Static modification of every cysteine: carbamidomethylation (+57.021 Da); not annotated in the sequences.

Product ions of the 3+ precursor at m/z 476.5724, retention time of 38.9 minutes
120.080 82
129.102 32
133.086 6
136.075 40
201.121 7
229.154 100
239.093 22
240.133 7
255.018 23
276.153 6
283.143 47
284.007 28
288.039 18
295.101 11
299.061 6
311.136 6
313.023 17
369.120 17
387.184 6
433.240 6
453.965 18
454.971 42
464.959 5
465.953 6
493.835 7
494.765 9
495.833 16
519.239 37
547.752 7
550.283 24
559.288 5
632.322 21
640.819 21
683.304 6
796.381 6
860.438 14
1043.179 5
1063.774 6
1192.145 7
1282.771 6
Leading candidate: FYEKDLLDQEK (confidence 0.99)
Modified residues: none | Calculated monoisotopic mass: 1426.6980 Da | Bond coverage: 8 of 10 | Measured neutral mass: 1426.695 Da | Residues whose order the peaks leave open: D8-Q9, E10-K11
Labelled peaks:
- 120.080: imm. F
- 129.102: y1-18
- 136.075: imm. Y
- 276.153: y2
- 283.143: a2
- 311.136: b2
- 387.184: y3-17
- 494.765: y8^2+
- 519.239: y4
- 550.283: y9-18^2+
- 559.288: y9^2+
- 632.322: y5
- 640.819: y10^2+
- 683.304: b5
- 796.381: b6
- 860.438: y7

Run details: Sampled organism(s): Homo sapiens. The proteins underwent trypsin digestion. Fragmentation technique: HCD.